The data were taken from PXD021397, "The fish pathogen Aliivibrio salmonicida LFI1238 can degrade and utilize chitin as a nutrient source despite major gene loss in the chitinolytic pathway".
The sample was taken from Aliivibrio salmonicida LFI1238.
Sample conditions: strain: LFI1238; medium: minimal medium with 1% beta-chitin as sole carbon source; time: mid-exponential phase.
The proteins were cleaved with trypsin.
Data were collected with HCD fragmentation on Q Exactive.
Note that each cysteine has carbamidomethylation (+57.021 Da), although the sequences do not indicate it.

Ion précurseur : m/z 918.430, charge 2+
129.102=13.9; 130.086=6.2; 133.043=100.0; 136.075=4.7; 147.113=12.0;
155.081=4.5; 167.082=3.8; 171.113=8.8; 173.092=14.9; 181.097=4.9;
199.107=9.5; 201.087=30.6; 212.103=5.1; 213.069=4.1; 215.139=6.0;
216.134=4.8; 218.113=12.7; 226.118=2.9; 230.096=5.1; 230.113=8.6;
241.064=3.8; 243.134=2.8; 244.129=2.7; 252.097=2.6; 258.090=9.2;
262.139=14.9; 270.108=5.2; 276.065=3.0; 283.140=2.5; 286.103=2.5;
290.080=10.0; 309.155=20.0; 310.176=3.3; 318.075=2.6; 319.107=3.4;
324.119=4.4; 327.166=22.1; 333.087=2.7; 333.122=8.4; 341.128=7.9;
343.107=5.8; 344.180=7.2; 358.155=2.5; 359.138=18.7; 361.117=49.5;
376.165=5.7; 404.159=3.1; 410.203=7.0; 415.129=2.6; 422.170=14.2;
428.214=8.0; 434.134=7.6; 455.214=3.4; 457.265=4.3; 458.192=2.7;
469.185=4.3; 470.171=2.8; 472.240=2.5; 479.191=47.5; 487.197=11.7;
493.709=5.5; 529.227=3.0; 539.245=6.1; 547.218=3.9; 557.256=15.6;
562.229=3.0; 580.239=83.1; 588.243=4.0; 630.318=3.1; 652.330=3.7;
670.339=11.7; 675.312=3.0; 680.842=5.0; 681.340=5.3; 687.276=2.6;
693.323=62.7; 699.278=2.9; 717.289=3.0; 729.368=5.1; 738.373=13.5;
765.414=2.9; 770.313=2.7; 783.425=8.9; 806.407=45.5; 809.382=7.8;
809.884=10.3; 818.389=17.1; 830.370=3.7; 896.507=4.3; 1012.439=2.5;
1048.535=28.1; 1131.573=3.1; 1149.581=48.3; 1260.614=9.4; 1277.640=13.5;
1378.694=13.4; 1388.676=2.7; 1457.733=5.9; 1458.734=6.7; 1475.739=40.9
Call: AECPTQTEIIITGCDK
Est. probability: 99%
Elemental formula: C75H126N20O29S2
Calculated mass: 1834.8441 Da
Share of listed intensity explained: 87%
From protein: Large ribosomal subunit protein uL6 (rplF, B6EPU0)
Residues: 123-138
Precursor neutral mass: 1834.845 Da
Peak annotations: 133.04 imm(C(cam)), 580.24 y5, 693.32 y6, 361.12 b3, 1149.58 y10, 479.19 y4, 806.41 y7, 1475.74 y13, 201.09 b2, 1048.54 y9, 327.17 int(PTQ), 309.16 int(PTQ-H2O), 359.14 int(CPT), 818.39 y14++, 557.26 int(PTQTE), 262.14 y2, 173.09 a2, 422.17 y3, 129.10 y1-H2O, 1277.64 y11, 738.37 y13++, 1378.69 y12, 147.11 y1, 670.34 int(PTQTEI), 487.20 int(CPTQ), 809.88 y14-H2O++ M+1, 290.08 int(EC), 199.11 int(PT), 1260.61 y11-NH3, 258.09 int(CP), 171.11 int(PT-CO), 230.11 int(TQ), 333.12 a3, 428.21 int(PTQT), 341.13 int(CPT-H2O), 809.38 y14-H2O++, 434.13 int(TGCD), 344.18 int(TEI), 1458.73 y13-H2O M+1, 130.09 y1-NH3, 215.14 int(IT), 1457.73 y13-H2O, 343.11 b3-H2O, 681.34 y12-NH3++, 729.37 y13-H2O++, 212.10 int(TQ-H2O), 230.10 int(CP-CO), 680.84 y12-H2O++, 181.10 int(PT-H2O), 457.27 int(TEII), 319.11 int(TGC), 1131.57 y10-H2O, 630.32 y11-H2O++, 404.16 y3-H2O, 675.31 y6-H2O, 276.07 int(CD), 562.23 y5-H2O, 243.13 int(EI), 244.13 y2-H2O, 770.31 b7-H2O, 333.09 int(GCD), 687.28 b6, 472.24 int(QTEI), 1012.44 b9-H2O